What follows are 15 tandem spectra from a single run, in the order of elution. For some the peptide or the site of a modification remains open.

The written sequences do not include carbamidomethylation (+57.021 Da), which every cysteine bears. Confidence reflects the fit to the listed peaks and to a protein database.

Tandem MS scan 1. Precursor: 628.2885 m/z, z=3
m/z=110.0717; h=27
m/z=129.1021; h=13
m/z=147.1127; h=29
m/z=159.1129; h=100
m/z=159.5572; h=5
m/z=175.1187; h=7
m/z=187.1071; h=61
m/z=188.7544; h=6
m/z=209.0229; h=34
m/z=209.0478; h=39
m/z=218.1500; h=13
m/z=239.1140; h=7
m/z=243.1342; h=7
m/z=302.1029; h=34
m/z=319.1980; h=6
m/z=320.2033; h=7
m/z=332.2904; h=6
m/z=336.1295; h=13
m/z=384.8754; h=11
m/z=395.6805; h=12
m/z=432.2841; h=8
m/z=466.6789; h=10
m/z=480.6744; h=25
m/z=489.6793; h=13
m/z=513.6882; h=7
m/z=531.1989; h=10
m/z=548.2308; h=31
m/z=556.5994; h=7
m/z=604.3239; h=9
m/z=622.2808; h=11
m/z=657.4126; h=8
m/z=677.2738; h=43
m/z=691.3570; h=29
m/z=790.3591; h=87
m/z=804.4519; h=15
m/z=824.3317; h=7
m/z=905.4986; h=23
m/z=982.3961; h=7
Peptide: ESHEEN[Deamidated]NHTISGDLTAK
Assignment confidence: possible
Other candidates: ESHEENN[Deamidated]HTISGDLTAK, unlikely; ESHEENNHTISGDLTAK at M+1, unlikely
Fragment ions (top candidate): 110.0717 = imm H, 129.1021 = y1-H2O, 147.1127 = y1, 218.1500 = y2, 319.1980 = y3, 336.1295 = b3-H2O, 432.2841 = y4, 480.6744 = b8-H2O^2+, 489.6793 = b8^2+, 531.1989 = b9-H2O^2+, 604.3239 = y6, 622.2808 = precursor-H2O^3+, 691.3570 = y7, 804.4519 = y8, 824.3317 = b15-H2O^2+, 905.4986 = y9

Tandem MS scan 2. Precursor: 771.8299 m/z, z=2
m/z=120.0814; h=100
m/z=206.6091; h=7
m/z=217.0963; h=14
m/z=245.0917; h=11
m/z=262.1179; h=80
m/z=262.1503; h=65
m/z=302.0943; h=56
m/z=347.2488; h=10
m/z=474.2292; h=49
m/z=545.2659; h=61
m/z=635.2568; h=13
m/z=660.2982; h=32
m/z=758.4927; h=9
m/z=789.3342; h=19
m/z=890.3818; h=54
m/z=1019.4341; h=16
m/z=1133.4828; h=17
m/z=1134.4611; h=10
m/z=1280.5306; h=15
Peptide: FNFNETEDAPDSR at M+1
Assignment confidence: confident
Other candidates: nothing close
Chemical formula: C65H92N18O26
Theoretical neutral mass: 1540.6430 Da
Fragment ions: 120.0814 = imm F, 245.0917 = b2-NH3, 262.1179 = b2, 262.1503 = y2, 474.2292 = y4, 545.2659 = y5, 660.2982 = y6, 789.3342 = y7, 890.3818 = y8, 1019.4341 = y9

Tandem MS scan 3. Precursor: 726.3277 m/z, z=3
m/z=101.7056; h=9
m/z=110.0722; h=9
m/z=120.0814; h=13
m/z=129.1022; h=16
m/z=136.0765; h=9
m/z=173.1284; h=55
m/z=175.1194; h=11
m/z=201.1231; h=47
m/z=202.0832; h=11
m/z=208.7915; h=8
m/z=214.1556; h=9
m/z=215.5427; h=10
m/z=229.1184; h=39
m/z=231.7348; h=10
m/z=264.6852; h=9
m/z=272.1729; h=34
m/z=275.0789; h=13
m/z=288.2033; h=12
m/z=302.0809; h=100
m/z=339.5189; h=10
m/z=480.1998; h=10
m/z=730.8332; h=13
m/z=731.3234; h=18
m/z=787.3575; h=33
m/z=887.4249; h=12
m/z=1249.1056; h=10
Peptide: SINCQIGDGSQEDAHEFLR at M+1
Assignment confidence: likely
Other candidates: SIN[Deamidated]CQIGDGSQEDAHEFLR, unlikely
Fragment ions (top candidate): 110.0722 = imm H, 120.0814 = imm F, 173.1284 = a2, 175.1194 = y1, 201.1231 = b2, 288.2033 = y2, 730.8332 = y13^2+, 787.3575 = y14^2+, 887.4249 = y7

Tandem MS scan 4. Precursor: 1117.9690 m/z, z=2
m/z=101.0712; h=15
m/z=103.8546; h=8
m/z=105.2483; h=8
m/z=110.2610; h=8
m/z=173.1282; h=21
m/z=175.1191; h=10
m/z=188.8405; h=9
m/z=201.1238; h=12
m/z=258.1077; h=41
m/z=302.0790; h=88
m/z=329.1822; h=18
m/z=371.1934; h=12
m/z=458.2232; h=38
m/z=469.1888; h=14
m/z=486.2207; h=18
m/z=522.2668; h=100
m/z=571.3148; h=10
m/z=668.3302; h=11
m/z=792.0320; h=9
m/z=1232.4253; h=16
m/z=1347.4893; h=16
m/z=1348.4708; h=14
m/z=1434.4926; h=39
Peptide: SIQELDLSDCECCTPSYR at M+2
Assignment confidence: confident
Other candidates: nothing close
Chemical formula: C89H141N25O36S3
Theoretical neutral mass: 2231.9133 Da
Fragment ions: 101.0712 = imm Q, 173.1282 = a2, 175.1191 = y1, 201.1238 = b2, 258.1077 = int(QE), 329.1822 = b3, 371.1934 = int(IQE), 458.2232 = b4, 486.2207 = int(QELD), 522.2668 = y4, 571.3148 = b5, 668.3302 = b6-H2O, 1232.4253 = y9, 1347.4893 = y10, 1434.4926 = y11

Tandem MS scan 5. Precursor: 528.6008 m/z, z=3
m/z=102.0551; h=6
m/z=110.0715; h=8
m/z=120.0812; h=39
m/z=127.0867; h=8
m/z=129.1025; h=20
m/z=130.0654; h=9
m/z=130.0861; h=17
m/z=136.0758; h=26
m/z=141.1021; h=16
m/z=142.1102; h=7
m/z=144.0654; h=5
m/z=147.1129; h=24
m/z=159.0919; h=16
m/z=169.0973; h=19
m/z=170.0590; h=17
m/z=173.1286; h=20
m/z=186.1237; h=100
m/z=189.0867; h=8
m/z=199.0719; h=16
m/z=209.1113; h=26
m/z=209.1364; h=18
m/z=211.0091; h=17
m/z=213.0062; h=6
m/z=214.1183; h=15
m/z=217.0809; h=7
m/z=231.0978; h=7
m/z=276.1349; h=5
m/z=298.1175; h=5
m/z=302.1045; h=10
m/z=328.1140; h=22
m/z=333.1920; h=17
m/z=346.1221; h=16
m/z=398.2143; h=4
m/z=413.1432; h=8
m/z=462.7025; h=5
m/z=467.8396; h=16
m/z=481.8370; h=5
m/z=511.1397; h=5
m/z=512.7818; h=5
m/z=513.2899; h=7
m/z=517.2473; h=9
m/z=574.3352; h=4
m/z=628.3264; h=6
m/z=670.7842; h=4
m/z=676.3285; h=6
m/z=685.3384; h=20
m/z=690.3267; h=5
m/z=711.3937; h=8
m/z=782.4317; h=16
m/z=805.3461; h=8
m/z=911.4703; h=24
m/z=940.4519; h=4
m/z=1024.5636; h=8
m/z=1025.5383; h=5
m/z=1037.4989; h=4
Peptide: NVDTEIEAHQLWK at M+1
Assignment confidence: confident
Other candidates: nothing close
Chemical formula: C70H107N19O23
Theoretical neutral mass: 1581.7787 Da
Fragment ions: 102.0551 = imm E, 110.0715 = imm H, 129.1025 = y1-H2O, 130.0861 = y1-NH3, 147.1129 = y1, 159.0919 = imm W, 186.1237 = a2, 214.1183 = b2, 328.1140 = int(DTE-H2O), 333.1920 = y2, 346.1221 = int(DTE), 512.7818 = y8^2+, 574.3352 = y4, 685.3384 = y11^2+, 711.3937 = y5, 782.4317 = y6, 911.4703 = y7, 1024.5636 = y8

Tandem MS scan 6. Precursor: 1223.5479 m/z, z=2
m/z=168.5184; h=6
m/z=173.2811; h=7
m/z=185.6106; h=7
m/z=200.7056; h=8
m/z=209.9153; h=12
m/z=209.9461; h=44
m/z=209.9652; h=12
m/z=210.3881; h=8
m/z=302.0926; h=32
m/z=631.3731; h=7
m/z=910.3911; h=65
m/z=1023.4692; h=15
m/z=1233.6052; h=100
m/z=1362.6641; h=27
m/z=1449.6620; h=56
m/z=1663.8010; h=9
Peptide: YDATDSETLSEPLLGSSSTDNSR at M+1
Assignment confidence: probable
Other candidates: nothing close
Chemical formula: C99H157N27O45
Theoretical neutral mass: 2444.0827 Da
Fragment ions: 910.3911 = y9, 1023.4692 = y10, 1233.6052 = y12, 1362.6641 = y13, 1449.6620 = y14, 1663.8010 = y16

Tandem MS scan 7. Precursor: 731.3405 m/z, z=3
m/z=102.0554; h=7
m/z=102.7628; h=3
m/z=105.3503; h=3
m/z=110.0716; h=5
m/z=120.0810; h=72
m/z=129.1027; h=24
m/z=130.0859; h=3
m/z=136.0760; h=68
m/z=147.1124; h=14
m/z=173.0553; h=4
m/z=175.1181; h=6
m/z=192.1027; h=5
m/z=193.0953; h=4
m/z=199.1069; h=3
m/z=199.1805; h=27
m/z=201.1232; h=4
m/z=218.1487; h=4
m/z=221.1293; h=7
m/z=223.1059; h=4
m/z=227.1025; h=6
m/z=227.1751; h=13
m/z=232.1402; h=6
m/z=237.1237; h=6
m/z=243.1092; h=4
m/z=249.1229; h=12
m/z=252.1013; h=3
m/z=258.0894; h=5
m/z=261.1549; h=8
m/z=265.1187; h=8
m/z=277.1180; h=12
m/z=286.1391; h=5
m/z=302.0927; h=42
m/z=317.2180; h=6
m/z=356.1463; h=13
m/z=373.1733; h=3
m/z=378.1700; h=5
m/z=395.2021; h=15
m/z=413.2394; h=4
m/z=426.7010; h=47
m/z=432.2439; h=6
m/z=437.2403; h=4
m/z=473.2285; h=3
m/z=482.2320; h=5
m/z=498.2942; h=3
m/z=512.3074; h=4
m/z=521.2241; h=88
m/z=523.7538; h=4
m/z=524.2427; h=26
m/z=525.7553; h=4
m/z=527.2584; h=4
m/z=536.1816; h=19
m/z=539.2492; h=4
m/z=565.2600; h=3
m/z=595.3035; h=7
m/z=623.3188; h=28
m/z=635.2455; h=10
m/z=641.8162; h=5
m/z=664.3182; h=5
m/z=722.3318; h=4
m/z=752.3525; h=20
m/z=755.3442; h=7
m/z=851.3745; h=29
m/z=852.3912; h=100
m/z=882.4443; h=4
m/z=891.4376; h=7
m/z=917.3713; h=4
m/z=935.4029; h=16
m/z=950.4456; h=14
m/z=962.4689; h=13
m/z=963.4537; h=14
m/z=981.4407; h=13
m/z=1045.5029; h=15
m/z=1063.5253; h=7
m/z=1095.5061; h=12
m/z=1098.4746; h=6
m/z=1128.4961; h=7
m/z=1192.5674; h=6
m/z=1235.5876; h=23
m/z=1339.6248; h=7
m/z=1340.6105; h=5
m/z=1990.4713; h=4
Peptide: YTYVHGGIATFEPCYDVAK at M+1
Assignment confidence: confident
Other candidates: nothing close
Chemical formula: C101H143N23O30S
Theoretical neutral mass: 2190.0092 Da
Fragment ions: 102.0554 = imm E, 110.0716 = imm H, 120.0810 = imm F, 129.1027 = y1-H2O, 130.0859 = y1-NH3, 136.0760 = imm Y, 147.1124 = y1, 199.1069 = int(EP-CO), 201.1232 = y2-NH3, 218.1487 = y2, 221.1293 = int(TF-CO), 227.1025 = int(EP), 237.1237 = a2, 249.1229 = int(TF), 258.0894 = int(PC), 265.1187 = b2, 277.1180 = int(FE), 286.1391 = int(DVA), 317.2180 = y3, 378.1700 = y6^2+, 426.7010 = y7^2+, 432.2439 = y4, 527.2584 = b4, 536.1816 = int(PCYD), 595.3035 = y5, 635.2455 = int(PCYDV), 664.3182 = b5, 755.3442 = y6, 852.3912 = y7, 891.4376 = b8, 962.4689 = b9, 981.4407 = y8, 1045.5029 = b10-H2O, 1063.5253 = b10, 1128.4961 = y9, 1192.5674 = b11-H2O, 1339.6248 = b12

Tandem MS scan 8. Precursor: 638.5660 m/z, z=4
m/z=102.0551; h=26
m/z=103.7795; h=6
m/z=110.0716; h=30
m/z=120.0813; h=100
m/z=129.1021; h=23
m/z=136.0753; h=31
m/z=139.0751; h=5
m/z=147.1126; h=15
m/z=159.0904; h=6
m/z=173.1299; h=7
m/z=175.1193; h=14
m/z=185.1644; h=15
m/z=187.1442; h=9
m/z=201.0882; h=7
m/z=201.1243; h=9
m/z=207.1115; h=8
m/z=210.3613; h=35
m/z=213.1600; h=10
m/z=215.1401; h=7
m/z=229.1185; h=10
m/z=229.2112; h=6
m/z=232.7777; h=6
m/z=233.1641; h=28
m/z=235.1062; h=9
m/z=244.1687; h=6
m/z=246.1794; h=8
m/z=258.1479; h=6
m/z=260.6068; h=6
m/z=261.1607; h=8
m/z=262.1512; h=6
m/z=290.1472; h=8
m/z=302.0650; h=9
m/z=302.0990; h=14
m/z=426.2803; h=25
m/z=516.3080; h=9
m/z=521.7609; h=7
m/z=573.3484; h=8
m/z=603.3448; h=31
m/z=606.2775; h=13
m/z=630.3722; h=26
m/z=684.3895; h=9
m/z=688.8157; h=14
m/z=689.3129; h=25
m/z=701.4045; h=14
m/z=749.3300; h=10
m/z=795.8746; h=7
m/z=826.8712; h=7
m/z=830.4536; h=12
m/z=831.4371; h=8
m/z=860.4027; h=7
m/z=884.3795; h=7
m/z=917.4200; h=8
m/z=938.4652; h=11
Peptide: RIGVFGAEETISSHLNFDEHYK at M+2
Assignment confidence: probable
Other candidates: nothing close
Chemical formula: C114H169N31O36
Theoretical neutral mass: 2548.2347 Da
Fragment ions: 102.0551 = imm E, 110.0716 = imm H, 120.0813 = imm F, 129.1021 = y1-H2O, 136.0753 = imm Y, 147.1126 = y1, 173.1299 = int(IS-CO), 187.1442 = int(TI-CO), 201.0882 = int(AE), 201.1243 = int(IS), 215.1401 = int(TI), 426.2803 = b4, 521.7609 = b10-H2O^2+, 573.3484 = b5, 630.3722 = b6, 684.3895 = b7-NH3, 688.8157 = y11^2+, 689.3129 = y11^2+ isotope, 701.4045 = b7, 795.8746 = y13^2+, 830.4536 = b8, 860.4027 = y14^2+

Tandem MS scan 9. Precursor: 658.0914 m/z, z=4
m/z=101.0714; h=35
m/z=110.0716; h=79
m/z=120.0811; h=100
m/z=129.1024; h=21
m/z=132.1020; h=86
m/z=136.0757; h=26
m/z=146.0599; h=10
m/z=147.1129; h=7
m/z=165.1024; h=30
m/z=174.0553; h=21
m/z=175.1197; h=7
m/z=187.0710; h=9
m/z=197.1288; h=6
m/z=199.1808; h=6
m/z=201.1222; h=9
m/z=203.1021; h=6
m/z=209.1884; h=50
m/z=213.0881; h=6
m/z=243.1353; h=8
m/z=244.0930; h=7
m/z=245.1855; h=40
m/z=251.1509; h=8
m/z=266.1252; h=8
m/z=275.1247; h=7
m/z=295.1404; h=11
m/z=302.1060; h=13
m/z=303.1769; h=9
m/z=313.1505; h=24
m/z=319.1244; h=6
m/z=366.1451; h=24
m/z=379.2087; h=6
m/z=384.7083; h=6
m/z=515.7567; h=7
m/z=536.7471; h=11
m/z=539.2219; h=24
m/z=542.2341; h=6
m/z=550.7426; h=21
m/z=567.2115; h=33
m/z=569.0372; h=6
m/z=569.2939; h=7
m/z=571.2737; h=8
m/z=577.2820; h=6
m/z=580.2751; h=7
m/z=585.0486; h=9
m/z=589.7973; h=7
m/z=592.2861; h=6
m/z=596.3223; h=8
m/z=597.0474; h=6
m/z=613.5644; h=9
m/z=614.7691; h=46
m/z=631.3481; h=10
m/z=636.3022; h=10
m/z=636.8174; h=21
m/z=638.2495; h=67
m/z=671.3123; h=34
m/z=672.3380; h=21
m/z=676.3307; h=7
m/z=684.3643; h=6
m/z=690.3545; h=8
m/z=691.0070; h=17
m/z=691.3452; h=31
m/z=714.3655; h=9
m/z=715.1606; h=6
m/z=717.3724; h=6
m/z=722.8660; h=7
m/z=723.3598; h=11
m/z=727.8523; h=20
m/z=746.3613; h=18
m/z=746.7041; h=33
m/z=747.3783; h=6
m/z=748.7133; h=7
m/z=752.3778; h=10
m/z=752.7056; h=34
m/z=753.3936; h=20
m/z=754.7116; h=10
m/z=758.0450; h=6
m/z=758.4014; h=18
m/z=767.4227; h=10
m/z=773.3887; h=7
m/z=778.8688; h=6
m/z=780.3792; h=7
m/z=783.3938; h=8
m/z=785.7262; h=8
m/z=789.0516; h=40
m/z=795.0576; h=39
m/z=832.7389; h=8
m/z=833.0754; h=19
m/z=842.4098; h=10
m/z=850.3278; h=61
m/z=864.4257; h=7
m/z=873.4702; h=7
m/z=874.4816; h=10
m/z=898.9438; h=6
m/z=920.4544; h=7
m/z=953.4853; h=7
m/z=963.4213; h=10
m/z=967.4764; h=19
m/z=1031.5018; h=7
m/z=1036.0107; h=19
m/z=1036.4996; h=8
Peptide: ADDQHAPDIHQLLTQLHHPSQLL at M+2
Assignment confidence: confident
Other candidates: nothing close
Chemical formula: C115H179N35O36
Theoretical neutral mass: 2626.3252 Da
Fragment ions: 101.0714 = imm Q, 110.0716 = imm H, 132.1020 = y1, 187.0710 = b2, 245.1855 = y2, 295.1404 = int(PSQ-H2O), 313.1505 = int(PSQ), 379.2087 = int(IHQ), 539.2219 = a5, 542.2341 = b10-NH3^2+, 550.7426 = b10^2+, 567.2115 = b5, 614.7691 = b11^2+, 638.2495 = b6, 671.3123 = b12^2+, 691.0070 = b18^3+, 691.3452 = b18^3+ isotope, 723.3598 = b19^3+, 727.8523 = b13^2+, 752.3778 = b20^3+, 752.7056 = b20^3+ isotope, 795.0576 = b21^3+, 832.7389 = b22^3+, 833.0754 = b22^3+ isotope, 842.4098 = b15^2+, 850.3278 = b8, 898.9438 = b16^2+, 963.4213 = b9, 967.4764 = b17^2+, 1036.0107 = b18^2+

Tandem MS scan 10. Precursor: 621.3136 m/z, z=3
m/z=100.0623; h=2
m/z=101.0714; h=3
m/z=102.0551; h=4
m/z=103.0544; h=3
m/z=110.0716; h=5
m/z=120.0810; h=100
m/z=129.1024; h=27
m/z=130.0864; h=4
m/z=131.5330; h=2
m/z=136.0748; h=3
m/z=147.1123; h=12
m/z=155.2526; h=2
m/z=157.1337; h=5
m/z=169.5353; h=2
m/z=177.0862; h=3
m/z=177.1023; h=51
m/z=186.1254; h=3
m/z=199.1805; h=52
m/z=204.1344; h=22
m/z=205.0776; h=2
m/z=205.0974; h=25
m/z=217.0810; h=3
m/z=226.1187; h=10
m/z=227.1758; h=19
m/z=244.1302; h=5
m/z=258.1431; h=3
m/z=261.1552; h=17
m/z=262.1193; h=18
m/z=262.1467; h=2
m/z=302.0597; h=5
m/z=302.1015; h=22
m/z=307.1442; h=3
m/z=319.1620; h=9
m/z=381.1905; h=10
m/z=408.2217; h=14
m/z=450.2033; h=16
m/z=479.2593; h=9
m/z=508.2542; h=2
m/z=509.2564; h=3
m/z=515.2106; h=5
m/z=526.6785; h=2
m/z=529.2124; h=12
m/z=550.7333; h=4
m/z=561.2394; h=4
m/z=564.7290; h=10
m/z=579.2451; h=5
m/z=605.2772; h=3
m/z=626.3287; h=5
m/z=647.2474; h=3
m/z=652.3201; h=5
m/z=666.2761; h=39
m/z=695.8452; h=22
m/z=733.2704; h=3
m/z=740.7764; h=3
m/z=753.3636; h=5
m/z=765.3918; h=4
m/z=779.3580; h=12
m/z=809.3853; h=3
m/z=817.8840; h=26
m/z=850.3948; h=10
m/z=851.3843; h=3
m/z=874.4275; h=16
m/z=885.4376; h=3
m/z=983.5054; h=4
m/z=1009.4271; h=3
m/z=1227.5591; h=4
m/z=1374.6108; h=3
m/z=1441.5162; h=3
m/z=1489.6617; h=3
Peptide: ILEDFRDFAQFAFNK at M+1
Assignment confidence: confident
Other candidates: nothing close
Chemical formula: C88H125N21O24
Theoretical neutral mass: 1859.9206 Da
Fragment ions: 101.0714 = imm Q, 102.0551 = imm E, 120.0810 = imm F, 129.1024 = y1-H2O, 130.0864 = y1-NH3, 147.1123 = y1, 199.1805 = a2, 227.1758 = b2, 244.1302 = y2-NH3, 261.1552 = y2, 262.1193 = int(FN), 408.2217 = y3, 479.2593 = y4, 626.3287 = y5, 695.8452 = y11^2+, 753.3636 = y12^2+, 817.8840 = y13^2+, 874.4275 = y14^2+

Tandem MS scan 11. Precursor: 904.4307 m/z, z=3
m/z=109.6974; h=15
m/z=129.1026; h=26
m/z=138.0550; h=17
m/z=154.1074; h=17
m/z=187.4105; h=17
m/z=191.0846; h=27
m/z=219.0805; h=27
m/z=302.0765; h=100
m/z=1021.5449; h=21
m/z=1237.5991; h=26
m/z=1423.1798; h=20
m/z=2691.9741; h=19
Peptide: MSAM[Oxidation]AYNYVLEALSENGKFDEALK at M+1
Assignment confidence: possible
Other candidates: nothing close
Fragment ions: 129.1026 = y1-H2O, 191.0846 = a2, 219.0805 = b2, 1021.5449 = y9, 1237.5991 = y11

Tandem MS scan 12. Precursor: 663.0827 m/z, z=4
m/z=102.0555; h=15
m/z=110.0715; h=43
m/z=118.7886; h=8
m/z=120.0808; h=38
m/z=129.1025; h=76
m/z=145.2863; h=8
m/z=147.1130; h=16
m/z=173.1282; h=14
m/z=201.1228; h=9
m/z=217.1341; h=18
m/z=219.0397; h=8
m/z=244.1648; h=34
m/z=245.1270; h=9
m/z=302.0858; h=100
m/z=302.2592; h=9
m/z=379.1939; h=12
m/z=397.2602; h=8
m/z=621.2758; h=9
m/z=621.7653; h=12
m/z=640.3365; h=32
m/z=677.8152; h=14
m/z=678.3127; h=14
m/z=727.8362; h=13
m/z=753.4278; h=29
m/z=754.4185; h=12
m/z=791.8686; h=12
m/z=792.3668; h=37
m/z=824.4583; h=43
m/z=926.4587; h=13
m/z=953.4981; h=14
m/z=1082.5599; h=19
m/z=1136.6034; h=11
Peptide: SKDSN[Deamidated]DGSEHALLVELEALENHLK
Assignment confidence: possible
Other candidates: SKDSNDGSEHALLVELEALENHLK at M+1, unlikely
Fragment ions (top candidate): 102.0555 = imm E, 110.0715 = imm H, 129.1025 = y1-H2O, 147.1130 = y1, 397.2602 = y3, 621.7653 = b12^2+, 640.3365 = y5, 678.3127 = b13^2+, 727.8362 = b14^2+, 753.4278 = y6, 792.3668 = b15^2+, 824.4583 = y7, 953.4981 = y8

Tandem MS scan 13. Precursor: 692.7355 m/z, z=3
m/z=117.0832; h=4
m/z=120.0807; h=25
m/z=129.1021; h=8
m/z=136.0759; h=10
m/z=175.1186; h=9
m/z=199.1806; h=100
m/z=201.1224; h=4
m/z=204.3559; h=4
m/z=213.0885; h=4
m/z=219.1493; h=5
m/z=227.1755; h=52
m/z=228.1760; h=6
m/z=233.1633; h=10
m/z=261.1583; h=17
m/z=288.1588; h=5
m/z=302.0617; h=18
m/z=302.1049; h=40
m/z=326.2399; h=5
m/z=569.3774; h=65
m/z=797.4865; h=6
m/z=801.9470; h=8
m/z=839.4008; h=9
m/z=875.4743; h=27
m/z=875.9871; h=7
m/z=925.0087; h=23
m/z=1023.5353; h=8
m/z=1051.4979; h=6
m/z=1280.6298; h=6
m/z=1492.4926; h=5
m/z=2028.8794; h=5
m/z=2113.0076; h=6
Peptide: IIVFTTNFVDKLDPALIR at M+1
Assignment confidence: probable
Other candidates: nothing close
Chemical formula: C98H159N23O26
Theoretical neutral mass: 2074.1827 Da
Fragment ions: 120.0807 = imm F, 175.1186 = y1, 199.1806 = a2, 213.0885 = int(DP), 227.1755 = b2, 326.2399 = b3, 569.3774 = y5, 797.4865 = y7, 801.9470 = y14^2+, 875.4743 = y15^2+, 925.0087 = y16^2+

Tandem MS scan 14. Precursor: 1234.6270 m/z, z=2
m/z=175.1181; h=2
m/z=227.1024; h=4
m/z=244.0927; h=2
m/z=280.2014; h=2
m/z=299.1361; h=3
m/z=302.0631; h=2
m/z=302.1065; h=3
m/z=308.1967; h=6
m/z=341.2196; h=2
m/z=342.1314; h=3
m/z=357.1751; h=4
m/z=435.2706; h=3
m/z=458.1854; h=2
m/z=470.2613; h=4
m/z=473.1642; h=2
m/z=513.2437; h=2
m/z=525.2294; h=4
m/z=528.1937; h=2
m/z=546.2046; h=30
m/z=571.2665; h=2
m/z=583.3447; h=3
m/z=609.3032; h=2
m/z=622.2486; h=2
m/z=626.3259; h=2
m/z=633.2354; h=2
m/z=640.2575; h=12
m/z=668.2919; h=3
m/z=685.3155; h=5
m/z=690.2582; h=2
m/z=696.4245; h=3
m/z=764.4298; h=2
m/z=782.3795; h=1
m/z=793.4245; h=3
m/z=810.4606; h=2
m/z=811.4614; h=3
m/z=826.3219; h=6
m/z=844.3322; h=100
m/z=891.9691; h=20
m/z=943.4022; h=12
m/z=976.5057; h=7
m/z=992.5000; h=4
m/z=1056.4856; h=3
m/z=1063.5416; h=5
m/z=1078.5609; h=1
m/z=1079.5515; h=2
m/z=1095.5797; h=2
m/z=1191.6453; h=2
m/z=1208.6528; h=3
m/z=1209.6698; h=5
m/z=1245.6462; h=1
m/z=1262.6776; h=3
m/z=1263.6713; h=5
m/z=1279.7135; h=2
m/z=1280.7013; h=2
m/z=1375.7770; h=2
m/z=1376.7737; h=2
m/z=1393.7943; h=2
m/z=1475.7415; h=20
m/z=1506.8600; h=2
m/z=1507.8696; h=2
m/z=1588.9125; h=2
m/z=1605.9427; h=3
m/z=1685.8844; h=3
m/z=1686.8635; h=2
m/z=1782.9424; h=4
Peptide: IVQDDNPPIPDSLSPDITDFLR at M+1
Assignment confidence: confident
Other candidates: nothing close
Chemical formula: C109H171N27O38
Theoretical neutral mass: 2466.2278 Da
Fragment ions: 175.1181 = y1, 308.1967 = int(PPI), 341.2196 = b3, 435.2706 = y3, 458.1854 = int(VQDD), 473.1642 = int(QDDN), 571.2665 = b5, 668.2919 = b6-NH3, 685.3155 = b6, 764.4298 = y6, 782.3795 = b7, 891.9691 = y16^2+, 976.5057 = y8, 992.5000 = b9, 1063.5416 = y9, 1245.6462 = y11-H2O, 1263.6713 = y11, 1475.7415 = y13, 1685.8844 = y15, 1782.9424 = y16

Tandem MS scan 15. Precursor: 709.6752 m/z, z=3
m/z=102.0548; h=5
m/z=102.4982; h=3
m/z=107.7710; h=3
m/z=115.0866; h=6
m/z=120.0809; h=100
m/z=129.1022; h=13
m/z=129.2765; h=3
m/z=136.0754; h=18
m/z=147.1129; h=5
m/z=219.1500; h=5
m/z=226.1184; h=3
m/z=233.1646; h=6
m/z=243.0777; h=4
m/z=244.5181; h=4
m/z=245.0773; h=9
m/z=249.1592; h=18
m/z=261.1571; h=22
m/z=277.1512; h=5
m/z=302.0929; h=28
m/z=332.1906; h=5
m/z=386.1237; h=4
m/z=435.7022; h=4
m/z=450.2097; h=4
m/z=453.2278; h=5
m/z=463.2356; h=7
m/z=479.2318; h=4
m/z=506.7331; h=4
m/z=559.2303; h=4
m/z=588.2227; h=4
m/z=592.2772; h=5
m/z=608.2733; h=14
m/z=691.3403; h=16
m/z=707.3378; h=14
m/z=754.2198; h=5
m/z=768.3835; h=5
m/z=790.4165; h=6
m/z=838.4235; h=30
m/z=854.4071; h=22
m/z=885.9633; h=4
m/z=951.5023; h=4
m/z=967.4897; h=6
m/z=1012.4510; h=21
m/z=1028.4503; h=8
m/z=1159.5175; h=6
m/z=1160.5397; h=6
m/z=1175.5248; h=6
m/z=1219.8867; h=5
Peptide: IHMAPFADEFLFVEM[Oxidation]ANK at M+1
Assignment confidence: confident
Other candidates: nothing close
Chemical formula: C98H144N22O27S2
Theoretical neutral mass: 2125.0013 Da
Fragment ions: 102.0548 = imm E, 120.0809 = imm F, 129.1022 = y1-H2O, 147.1129 = y1, 245.0773 = int(DE), 261.1571 = y2, 332.1906 = y3, 453.2278 = b4, 479.2318 = y4, 506.7331 = b9^2+, 608.2733 = y5, 707.3378 = y6, 768.3835 = b7, 854.4071 = y7, 967.4897 = y8, 1012.4510 = b9, 1159.5175 = b10

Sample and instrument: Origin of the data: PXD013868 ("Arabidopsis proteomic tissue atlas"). Sample origin: Arabidopsis thaliana. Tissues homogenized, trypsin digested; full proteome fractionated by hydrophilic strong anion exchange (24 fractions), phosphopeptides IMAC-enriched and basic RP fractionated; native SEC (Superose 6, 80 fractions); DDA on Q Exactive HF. The proteins were cleaved with trypsin. These are HCD spectra acquired on Q Exactive HF.